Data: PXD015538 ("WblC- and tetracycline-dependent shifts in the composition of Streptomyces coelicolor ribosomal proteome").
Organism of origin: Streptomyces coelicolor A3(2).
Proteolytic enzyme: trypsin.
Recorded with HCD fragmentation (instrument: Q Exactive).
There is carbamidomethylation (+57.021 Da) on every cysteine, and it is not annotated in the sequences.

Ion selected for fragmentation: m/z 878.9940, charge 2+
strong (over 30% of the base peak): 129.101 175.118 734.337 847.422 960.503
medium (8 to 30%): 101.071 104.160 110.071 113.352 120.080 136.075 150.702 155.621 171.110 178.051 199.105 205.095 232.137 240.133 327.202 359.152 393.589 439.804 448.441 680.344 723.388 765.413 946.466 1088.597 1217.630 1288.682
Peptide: VKGLAAEKLLPEFEGR
Chance of being right: 0.95
Next best: none in contention
Modified residues: none | Mass error: -8.5 ppm | Intensity explained: 51% | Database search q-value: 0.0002 | Species: Streptomyces coelicolor | Order not shown by the fragments: V1-K2, G3-A5, P11-E14
Annotated peaks:
m/z 175.118: y1
m/z 232.137: y2
m/z 734.337: y6
m/z 847.422: y7
m/z 960.503: y8
m/z 1088.597: y9
m/z 1217.630: y10
m/z 1288.682: y11
m/z 765.413: y14 2+
m/z 171.110: int(GL)
m/z 120.080: Imm-F